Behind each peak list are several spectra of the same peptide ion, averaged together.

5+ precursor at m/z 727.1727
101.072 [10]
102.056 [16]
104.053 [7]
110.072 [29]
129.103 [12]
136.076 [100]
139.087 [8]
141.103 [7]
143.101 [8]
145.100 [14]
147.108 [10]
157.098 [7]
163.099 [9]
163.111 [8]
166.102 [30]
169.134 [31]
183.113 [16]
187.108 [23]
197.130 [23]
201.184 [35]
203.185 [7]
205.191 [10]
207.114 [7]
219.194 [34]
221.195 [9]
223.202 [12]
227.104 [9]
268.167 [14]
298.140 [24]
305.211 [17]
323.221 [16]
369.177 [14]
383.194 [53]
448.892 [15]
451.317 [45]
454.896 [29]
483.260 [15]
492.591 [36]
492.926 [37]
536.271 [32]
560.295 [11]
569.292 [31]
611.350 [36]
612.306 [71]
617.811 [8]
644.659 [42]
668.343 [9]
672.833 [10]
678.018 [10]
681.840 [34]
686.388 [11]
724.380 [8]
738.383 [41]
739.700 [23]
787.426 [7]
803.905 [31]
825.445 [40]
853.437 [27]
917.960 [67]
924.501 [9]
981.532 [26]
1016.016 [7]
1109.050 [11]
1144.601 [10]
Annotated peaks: 451.317 -> y1 +K(itraq8) | 611.350 -> y2 +C(cam) | 825.445 -> y4 +VD | 981.532 -> y6 +GV | 1144.601 -> y7 +Y | 383.194 -> b7+++ | 617.811 -> b8++ +S | 681.840 -> b9++ +Q | 454.896 -> b9+++ | 738.383 -> b10++ +I | 492.591 -> b10+++ | 803.905 -> b11++ +M | 536.271 -> b11+++ | 853.437 -> b12++ +V | 569.292 -> b12+++ | 917.960 -> b13++ +E | 612.306 -> b13+++ | 644.659 -> b14+++ +P | 1016.016 -> b15++ +V | 1109.050 -> b17++ +AD | 739.700 -> b17+++ | 672.833 -> b9-H2O++ | 129.103 -> internal-GV-CO | 157.098 -> internal-GV | 169.134 -> internal-PV-CO | 197.130 -> internal-PV | 227.104 -> internal-EP | 268.167 -> internal-PVA | 101.072 -> imm Q | 102.056 -> imm E | 104.053 -> imm M | 110.072 -> imm H | 136.076 -> imm Y | 305.211 -> cleaved tag | 492.926 -> b10+++ iso1
Likeliest peptide: (itraq8)-RFDETGHSQIMVEPVADVTAYGVVDC(cam)K(itraq8)
Probability: 99%
Runners-up: -
Modified residues: an iTRAQ 8-plex tag on the N-terminus, carbamidomethylation on C26 and an iTRAQ 8-plex tag on K27
Calculated mass: 3630.8272 Da
Explained intensity: 72%
From protein: UTP--glucose-1-phosphate uridylyltransferase (galU, P0AEP3)
Location: 158-184
Order not fixed by the main ion series: R1-H7, A16-D17, V18-A20, G22-V23, V24-D25

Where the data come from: Sample species: Escherichia coli. The fragments were produced by HCD.